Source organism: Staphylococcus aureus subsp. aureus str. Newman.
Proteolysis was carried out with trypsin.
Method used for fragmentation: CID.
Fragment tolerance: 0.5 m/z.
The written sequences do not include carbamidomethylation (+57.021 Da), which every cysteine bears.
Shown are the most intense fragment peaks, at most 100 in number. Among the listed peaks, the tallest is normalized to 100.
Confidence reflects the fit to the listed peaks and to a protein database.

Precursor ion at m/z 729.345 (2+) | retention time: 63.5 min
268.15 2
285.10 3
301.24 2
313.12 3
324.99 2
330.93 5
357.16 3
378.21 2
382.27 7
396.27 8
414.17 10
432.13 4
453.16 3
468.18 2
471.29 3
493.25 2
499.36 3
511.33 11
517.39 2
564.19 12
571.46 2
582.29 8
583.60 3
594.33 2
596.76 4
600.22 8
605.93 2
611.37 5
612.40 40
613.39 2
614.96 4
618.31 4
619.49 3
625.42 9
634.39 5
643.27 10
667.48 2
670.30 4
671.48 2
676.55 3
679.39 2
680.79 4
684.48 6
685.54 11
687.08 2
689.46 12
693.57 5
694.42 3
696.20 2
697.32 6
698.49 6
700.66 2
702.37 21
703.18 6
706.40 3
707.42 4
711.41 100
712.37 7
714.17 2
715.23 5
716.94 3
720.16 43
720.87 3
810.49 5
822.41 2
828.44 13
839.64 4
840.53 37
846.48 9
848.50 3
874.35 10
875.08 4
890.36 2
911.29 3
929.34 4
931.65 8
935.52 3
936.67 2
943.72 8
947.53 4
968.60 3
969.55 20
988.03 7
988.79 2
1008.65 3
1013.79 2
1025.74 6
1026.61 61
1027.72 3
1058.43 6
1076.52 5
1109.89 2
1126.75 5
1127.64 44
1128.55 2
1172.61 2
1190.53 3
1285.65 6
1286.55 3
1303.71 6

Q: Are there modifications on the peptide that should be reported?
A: Yep: a heavy SILAC label on K14.

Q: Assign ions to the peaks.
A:
m/z 313.12: b4-H2O
m/z 382.27: y3
m/z 414.17: b5-H2O
m/z 471.29: b6-H2O
m/z 511.33: y4
m/z 564.19: y10++
m/z 600.22: b7-H2O
m/z 612.40: y5
m/z 613.39: y5 isotope
m/z 618.31: b7
m/z 643.27: y12++
m/z 715.23: b8-H2O
m/z 720.16: precursor-H2O++
m/z 828.44: b9-H2O
m/z 840.53: y7
m/z 846.48: b9
m/z 947.53: b10
m/z 969.55: y8
m/z 1008.65: y9-H2O
m/z 1026.61: y9
m/z 1027.72: y9 isotope
m/z 1058.43: b11-H2O
m/z 1076.52: b11
m/z 1127.64: y10
m/z 1128.55: y10 isotope
m/z 1172.61: b12-H2O
m/z 1190.53: b12
m/z 1303.71: b13

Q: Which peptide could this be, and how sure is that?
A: GDGTTGEDITENLK[Label:13C(6)15N(2)]
P(correct): 0.99

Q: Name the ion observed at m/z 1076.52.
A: The peak at m/z 1076.52 belongs to b11, i.e. the first 11 residues (GDGTTGEDITE), charge 1+.

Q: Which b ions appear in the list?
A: b7, b9, b10, b11, b12 and b13.

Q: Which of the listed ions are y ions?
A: y3, y4, y5, y7, y8, y9, y10 and y12.

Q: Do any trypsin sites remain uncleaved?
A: Missed sites: 0.